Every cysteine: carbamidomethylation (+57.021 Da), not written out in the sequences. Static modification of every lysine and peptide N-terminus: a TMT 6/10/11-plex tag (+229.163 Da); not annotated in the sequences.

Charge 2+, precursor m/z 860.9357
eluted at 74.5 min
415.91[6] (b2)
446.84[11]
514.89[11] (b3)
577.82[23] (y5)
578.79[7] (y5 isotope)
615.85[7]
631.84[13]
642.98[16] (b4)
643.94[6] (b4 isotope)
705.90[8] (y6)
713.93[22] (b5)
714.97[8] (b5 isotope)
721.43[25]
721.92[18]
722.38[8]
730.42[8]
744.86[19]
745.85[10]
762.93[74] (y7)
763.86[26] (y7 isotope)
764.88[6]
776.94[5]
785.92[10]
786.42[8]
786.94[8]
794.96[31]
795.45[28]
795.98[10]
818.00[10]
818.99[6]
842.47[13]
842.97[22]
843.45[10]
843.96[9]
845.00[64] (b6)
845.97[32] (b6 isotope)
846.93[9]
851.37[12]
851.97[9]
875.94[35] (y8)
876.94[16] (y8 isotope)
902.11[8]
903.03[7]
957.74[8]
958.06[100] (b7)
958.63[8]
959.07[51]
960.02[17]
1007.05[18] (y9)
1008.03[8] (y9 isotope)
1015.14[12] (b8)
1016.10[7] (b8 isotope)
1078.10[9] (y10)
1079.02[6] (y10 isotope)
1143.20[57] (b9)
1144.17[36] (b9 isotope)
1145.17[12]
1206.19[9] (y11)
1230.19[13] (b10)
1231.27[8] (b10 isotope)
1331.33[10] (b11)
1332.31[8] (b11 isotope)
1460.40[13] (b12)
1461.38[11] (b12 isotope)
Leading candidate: GEVQAMLGQSTEEL
Estimated confidence: firm
Calculated mass: 1719.8552 Da
Precursor error: +1.0 ppm
From protein: Apolipoprotein E (APOE, P02649)
Residues: 138-151
Protein's organism: Homo sapiens
Specificity: one end was not made by the enzyme

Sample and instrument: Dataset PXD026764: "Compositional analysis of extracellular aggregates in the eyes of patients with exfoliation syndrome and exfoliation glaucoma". The biological source of the sample is Homo sapiens. Capsules decellularized, lysed in SDS, S-trap trypsin digestion, TMT 11-plex labeling, pH 9 reversed-phase step elution by ACN percentage, then low-pH C18 nanoLC on Orbitrap Fusion with MS3 reporter detection. The sample: material: lens capsule; fraction: 17% acetonitrile elution step. Peptides were produced with trypsin as the protease. Acquired on Orbitrap Fusion with CID. Expect fragment mass errors of up to 0.5 m/z.